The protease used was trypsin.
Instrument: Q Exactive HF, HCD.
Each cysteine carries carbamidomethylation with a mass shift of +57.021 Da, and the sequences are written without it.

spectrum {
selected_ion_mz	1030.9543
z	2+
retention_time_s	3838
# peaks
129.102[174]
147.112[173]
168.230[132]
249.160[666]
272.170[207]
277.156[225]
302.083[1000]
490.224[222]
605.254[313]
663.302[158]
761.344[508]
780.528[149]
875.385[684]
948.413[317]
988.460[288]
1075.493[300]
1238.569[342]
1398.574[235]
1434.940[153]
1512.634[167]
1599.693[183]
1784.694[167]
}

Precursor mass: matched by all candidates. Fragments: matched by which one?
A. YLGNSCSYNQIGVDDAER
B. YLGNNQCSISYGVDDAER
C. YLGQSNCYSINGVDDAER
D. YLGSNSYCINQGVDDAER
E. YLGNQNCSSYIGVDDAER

C (YLGQSNCYSINGVDDAER). Ion matches (b and y): 4 for A, 4 for B, 12 for C, 4 for D and 4 for E.

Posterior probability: 99%
What each peak is: a2 249.160; b2 277.156; y4 490.224; y5 605.254; b6 663.302; y7 761.344; y8 875.385; y9 988.460; y10 1075.493; y11 1238.569; y12 1398.574; y13 1512.634; y14 1599.693